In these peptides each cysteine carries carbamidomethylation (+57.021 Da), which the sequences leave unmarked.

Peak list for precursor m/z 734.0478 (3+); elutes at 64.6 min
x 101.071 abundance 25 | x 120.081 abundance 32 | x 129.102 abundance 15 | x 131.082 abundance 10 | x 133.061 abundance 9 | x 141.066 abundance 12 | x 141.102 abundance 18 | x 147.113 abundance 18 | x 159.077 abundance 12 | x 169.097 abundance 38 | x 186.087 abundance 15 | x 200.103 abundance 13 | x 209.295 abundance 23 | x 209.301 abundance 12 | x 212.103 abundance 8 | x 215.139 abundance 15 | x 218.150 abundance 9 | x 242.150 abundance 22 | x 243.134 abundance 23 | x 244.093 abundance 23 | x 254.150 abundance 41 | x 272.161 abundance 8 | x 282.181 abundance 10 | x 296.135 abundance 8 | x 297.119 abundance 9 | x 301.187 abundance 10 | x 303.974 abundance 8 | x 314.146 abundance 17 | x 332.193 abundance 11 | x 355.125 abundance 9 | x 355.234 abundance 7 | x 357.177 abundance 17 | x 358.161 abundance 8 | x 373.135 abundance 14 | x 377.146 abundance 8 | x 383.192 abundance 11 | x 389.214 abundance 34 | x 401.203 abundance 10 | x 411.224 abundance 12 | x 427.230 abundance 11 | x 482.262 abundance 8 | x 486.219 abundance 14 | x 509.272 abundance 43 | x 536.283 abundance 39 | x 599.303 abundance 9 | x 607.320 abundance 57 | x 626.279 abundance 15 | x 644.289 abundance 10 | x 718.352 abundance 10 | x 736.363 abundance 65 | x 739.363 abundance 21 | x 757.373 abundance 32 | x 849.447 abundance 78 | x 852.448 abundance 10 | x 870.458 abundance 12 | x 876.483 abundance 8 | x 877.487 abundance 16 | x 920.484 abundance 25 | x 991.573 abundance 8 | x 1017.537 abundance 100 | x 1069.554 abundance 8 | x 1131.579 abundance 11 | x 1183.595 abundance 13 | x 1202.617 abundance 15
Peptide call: GTLEDQIIQANPALEAFGNAK
Confidence: 0.99
Elemental formula: C96H154N26O33
Calculated monoisotopic mass: 2199.1172 Da
Precursor error: +2.0 ppm
Marked peaks: 147.113: y1 | 218.150: y2 | 332.193: y3 | 389.214: y4 | 536.283: y5 | 607.320: y6 | 736.363: y7 | 849.447: y8 | 920.484: y9 | 1017.537: y10 | 509.272: y10²⁺ | 1131.579: y11 | 1202.617: y12 | 159.077: b2 | 272.161: b3 | 401.203: b4 | 644.289: b6 | 757.373: b7 | 870.458: b8 | 1069.554: b10 | 1183.595: b11 | 129.102: y1-H2O | 718.352: y7-H2O | 141.066: b2-H2O | 254.150: b3-H2O | 383.192: b4-H2O | 626.279: b6-H2O | 739.363: b7-H2O | 852.448: b8-H2O | 131.082: a2 | 141.102: int. PA-CO | 169.097: int. PA | 186.087: int. AN | 200.103: int. QA | 212.103: int. NP | 215.139: int. TL | 242.150: int. QI | 243.134: int. LE | 244.093: int. DQ | 282.181: int. PAL | 314.146: int. QAN | 355.125: int. EDQ-H2O | 355.234: int. QII | 357.177: int. DQI | 358.161: int. LED | 373.135: int. EDQ | 411.224: int. PALE | 427.230: int. IQAN | 482.262: int. PALEA | 486.219: int. LEDQ | 101.071: imm(Q) | 120.081: imm(F)

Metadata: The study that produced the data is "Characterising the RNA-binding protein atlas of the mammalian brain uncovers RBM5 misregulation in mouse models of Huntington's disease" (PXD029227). Sample: Mus musculus. Proteins were cut into peptides with trypsin. The technique used to fragment the peptides was HCD.